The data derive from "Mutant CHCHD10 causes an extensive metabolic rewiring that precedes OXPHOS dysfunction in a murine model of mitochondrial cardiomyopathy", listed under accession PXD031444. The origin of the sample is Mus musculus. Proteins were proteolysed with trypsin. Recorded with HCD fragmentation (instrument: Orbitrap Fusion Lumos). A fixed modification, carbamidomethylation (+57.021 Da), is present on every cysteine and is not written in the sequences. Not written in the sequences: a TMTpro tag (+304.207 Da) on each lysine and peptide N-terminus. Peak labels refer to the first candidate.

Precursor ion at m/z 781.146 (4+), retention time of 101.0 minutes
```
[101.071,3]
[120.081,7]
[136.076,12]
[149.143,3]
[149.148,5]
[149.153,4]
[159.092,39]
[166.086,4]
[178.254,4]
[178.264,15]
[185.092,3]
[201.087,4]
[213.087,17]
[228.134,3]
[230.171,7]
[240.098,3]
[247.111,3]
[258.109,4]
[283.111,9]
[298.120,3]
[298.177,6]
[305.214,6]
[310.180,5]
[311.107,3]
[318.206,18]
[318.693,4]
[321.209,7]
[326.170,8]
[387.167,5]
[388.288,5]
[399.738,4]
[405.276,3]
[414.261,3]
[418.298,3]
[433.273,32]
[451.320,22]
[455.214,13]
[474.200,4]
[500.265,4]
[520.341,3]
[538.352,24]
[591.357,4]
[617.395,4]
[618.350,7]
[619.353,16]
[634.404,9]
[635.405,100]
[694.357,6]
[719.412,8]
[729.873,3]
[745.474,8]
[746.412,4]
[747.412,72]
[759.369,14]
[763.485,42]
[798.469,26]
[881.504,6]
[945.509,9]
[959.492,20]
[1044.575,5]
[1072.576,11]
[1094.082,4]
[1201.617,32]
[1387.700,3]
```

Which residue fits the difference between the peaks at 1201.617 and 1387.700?
The match is tryptophan (W): gap 186.083, residue mass 186.079.

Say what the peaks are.
451.320: y1 +K
538.352: y2 +S
635.405: y3 +P
318.206: y3++
798.469: y4 +Y
399.738: y4++
945.509: y5 +M[Oxidation]
1044.575: y6 +V
433.273: b1 +Q
619.353: b2 +W
747.412: b3 +Q
959.492: b5 +PD
1072.576: b6 +I
1201.617: b7 +E
1387.700: b8 +W
520.341: y2-H2O
617.395: y3-H2O
881.504: y5-CH4SO
405.276: a1
591.357: a2
719.412: a3
185.092: internal PS
201.087: internal AE
213.087: internal PD
228.134: internal GAV
240.098: internal EQ-H2O
247.111: internal VM[Oxidation]
258.109: internal EQ
283.111: internal M[Oxidation]Y-CO
311.107: internal M[Oxidation]Y
326.170: internal PDI
387.167: internal EWA
455.214: internal PDIE
101.071: Q immonium
120.081: F immonium
136.076: Y immonium
159.092: W immonium
305.214: intact tag

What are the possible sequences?
  QWQPDIEWAEQFSGAVM[Oxidation]YPSK, 0.99

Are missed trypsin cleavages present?
The peptide contains none.

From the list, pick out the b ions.
b1, b2, b3, b5, b6, b7 and b8.

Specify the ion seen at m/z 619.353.
That peak, m/z 619.353, is b2: the first 2 residues (QW), charge 1+.